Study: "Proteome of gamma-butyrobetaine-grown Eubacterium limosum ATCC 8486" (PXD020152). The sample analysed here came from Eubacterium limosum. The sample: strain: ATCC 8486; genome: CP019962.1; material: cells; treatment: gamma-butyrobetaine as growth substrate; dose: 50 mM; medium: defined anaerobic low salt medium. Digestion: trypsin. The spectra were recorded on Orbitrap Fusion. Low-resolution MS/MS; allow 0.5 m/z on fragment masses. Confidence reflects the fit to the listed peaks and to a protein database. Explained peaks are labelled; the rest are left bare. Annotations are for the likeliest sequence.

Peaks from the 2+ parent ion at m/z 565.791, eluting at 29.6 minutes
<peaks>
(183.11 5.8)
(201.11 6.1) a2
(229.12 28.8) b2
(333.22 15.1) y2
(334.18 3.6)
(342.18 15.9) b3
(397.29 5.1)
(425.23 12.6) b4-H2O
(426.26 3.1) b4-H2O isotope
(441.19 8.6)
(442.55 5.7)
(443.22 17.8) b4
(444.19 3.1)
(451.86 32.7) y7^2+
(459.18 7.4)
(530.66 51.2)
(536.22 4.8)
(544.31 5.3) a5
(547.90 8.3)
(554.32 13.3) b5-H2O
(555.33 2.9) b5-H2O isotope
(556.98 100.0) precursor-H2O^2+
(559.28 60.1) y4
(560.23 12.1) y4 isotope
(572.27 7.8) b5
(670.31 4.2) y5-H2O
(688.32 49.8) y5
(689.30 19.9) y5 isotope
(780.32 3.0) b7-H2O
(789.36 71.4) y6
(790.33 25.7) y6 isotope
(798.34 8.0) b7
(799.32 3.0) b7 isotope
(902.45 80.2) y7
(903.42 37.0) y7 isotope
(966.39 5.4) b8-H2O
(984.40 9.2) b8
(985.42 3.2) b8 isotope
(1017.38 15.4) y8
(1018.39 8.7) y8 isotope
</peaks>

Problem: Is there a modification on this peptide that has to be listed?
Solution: No.

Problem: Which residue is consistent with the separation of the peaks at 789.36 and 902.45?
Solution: It works out to 113.09, which fits leucine or isoleucine (L/I) (residue mass 113.08).

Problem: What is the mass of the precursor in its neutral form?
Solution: 1129.567 Da = 2 × (m/z − 1.00728).

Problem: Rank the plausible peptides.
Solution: IDLTEPEWK [99%]

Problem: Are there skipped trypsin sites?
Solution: Count: 0.